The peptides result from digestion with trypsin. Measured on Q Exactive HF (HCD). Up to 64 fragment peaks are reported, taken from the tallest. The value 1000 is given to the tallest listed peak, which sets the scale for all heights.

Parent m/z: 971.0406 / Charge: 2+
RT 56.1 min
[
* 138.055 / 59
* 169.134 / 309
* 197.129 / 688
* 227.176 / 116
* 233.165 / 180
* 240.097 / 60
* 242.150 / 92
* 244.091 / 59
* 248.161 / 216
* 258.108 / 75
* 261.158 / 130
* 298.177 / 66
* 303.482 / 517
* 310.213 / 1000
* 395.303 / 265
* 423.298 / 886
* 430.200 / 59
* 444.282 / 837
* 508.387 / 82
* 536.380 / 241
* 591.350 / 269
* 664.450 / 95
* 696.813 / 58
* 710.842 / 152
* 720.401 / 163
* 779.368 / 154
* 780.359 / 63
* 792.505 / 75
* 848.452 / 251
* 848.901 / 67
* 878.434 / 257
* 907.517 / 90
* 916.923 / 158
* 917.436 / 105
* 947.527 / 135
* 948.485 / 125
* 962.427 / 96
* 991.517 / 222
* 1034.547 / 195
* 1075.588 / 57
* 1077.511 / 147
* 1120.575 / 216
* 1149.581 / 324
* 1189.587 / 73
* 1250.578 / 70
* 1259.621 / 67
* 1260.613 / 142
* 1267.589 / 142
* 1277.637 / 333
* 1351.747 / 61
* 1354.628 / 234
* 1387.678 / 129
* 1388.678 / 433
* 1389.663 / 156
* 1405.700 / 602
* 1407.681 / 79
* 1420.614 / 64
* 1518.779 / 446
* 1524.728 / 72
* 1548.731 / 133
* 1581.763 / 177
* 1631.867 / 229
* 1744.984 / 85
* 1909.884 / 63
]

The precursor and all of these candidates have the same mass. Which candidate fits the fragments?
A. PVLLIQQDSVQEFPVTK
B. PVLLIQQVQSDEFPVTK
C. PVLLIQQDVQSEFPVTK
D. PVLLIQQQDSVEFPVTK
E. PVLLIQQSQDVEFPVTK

A, that is, PVLLIQQDSVQEFPVTK. Count of matched b and y ions: 19 for A, 15 for B, 17 for C, 15 for D and 15 for E.

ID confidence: very high
Marked peaks: 169.134 = a2, 197.129 = b2, 227.176 = int. LL, 240.097 = int. QE-18, 242.150 = int. IQ, 244.091 = int. QD, 248.161 = y2, 258.108 = int. QE, 298.177 = int. PVT, 310.213 = b3, 395.303 = a4, 423.298 = b4, 444.282 = y4, 508.387 = a5, 536.380 = b5, 591.350 = y5, 664.450 = b6, 720.401 = y6, 792.505 = b7, 848.452 = y7, 907.517 = b8, 947.527 = y8, 1034.547 = y9, 1149.581 = y10, 1259.621 = y11-18, 1260.613 = y11-17, 1277.637 = y11, 1387.678 = y12-18, 1388.678 = y12-17, 1405.700 = y12, 1518.779 = y13, 1631.867 = y14